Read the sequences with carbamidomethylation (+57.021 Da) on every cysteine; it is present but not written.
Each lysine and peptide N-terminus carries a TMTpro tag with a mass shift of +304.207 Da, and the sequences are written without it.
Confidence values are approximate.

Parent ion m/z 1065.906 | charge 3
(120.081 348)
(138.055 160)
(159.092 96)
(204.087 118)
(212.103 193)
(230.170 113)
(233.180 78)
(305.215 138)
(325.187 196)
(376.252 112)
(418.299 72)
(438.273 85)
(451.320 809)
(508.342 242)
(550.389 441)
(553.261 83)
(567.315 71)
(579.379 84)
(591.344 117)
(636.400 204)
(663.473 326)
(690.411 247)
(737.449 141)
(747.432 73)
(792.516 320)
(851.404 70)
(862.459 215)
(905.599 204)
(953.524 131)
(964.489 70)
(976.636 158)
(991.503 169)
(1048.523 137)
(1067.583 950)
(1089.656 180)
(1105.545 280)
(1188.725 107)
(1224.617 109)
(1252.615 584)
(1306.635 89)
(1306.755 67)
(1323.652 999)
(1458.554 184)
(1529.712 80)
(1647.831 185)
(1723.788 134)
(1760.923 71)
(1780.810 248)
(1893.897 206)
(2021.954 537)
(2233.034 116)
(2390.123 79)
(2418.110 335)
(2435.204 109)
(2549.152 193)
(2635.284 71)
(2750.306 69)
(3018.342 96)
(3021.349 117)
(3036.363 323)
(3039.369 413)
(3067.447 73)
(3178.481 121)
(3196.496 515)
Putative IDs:
1. ATNVGDEGGFAPNILENSEALELVK, 99%
Modifications: only the fixed ones
Calculated mass: 3194.6956 Da
Intensity explained: 49%
Backbone bonds with an ion: 19 of 24
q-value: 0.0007
Protein: Gamma-enolase (Eno2, P07323)
Measured neutral mass: 3194.696 Da
Order not shown by the fragments: T2-N3, P12-I14, N17-E19
Peak labels: [(1323.65, "b11"), (451.32, "y1"), (1252.62, "b10"), (550.39, "y2"), (120.08, "imm(F)"), (663.47, "y3"), (792.52, "y4"), (1105.55, "b9"), (690.41, "b4"), (862.46, "b6"), (905.60, "y5"), (325.19, "internal PNI"), (212.10, "internal PN"), (1647.83, "b14"), (991.50, "b7"), (976.64, "y6"), (305.22, "intact tag"), (1048.52, "b8"), (591.34, "b3"), (376.25, "b1"), (1224.62, "a10"), (1306.64, "b11-NH3"), (438.27, "internal PNIL"), (747.43, "b5"), (1760.92, "b15"), (567.32, "internal PNILE"), (1306.76, "y9")]

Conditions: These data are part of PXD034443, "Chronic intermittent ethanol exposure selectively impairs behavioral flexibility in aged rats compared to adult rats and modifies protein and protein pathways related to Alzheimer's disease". The origin of the sample is Rattus norvegicus. Experimental condition: material: hippocampus; time: aged (70 weeks old at start); tmt mix: ethanol gavage and water gavage rats; fraction: 20. Protein digestion was performed with trypsin. Analysis was carried out on Q Exactive HF.